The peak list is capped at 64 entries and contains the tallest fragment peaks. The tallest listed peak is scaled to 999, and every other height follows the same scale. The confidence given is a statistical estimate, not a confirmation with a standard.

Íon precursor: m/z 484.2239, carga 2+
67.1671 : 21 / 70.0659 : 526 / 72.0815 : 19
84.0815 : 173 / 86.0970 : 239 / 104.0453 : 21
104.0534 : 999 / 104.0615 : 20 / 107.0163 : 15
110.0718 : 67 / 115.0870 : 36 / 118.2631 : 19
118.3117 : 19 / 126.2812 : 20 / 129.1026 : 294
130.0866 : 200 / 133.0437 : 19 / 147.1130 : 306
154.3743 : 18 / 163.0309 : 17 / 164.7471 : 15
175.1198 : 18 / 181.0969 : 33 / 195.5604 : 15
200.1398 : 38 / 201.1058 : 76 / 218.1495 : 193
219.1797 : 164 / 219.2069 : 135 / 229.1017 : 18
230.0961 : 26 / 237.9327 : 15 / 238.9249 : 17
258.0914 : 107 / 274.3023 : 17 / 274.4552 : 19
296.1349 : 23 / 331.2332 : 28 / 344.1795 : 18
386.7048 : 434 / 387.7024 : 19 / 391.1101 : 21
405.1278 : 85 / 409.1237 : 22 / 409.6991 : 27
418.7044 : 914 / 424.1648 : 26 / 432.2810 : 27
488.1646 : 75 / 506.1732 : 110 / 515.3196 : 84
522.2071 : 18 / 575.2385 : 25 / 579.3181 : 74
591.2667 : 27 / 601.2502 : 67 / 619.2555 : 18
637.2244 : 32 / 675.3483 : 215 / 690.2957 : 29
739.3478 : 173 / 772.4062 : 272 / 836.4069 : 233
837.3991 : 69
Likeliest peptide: MPC[+57.0215]M[+15.9949]TIAK (99%)
Mods: carbamidomethylation on C3 and oxidation on M4 | Formula: C39H70N10O12S3 | Precursor mass error: -0.4 ppm | Share of listed intensity explained: 85% | Cleavages seen: 7 of 7 | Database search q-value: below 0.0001 | Protein match: Heat shock protein 60A (Hsp60A, O02649) | Position in protein: 470-477 | Order not shown by the fragments: none
Peaks accounted for: 70.0659 -> imm. P; 84.0815 -> imm. K-NH3; 86.0970 -> imm. L/I; 104.0534 -> imm. M; 129.1026 -> y1-H2O; 130.0866 -> y1-NH3; 133.0437 -> imm. C(cam); 147.1130 -> y1; 200.1398 -> y2-H2O; 201.1058 -> a2; 218.1495 -> y2; 229.1017 -> b2; 230.0961 -> internal PC[+57.0215]-CO; 258.0914 -> internal PC[+57.0215]; 331.2332 -> y3; 386.7048 -> y7-CH4SO++; 391.1101 -> internal C[+57.0215]M[+15.9949]T-H2O; 405.1278 -> internal PC[+57.0215]M[+15.9949]; 409.1237 -> internal C[+57.0215]M[+15.9949]T; 409.6991 -> y7-H2O++; 418.7044 -> y7++; 432.2810 -> y4; 506.1732 -> internal PC[+57.0215]M[+15.9949]T; 515.3196 -> y5-CH4SO; 522.2071 -> internal C[+57.0215]M[+15.9949]TI; 579.3181 -> y5; 619.2555 -> internal PC[+57.0215]M[+15.9949]TI; 637.2244 -> b5; 675.3483 -> y6-CH4SO; 690.2957 -> internal PC[+57.0215]M[+15.9949]TIA; 739.3478 -> y6; 772.4062 -> y7-CH4SO; 836.4069 -> y7

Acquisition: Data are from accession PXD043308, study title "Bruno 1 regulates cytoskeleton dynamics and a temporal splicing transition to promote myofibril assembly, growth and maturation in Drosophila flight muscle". Taxonomy: Drosophila melanogaster. Experimental condition: material: flight muscle. For digestion, trypsin was used. Mass spectrometer: Q Exactive HF. Fragmentation method: HCD.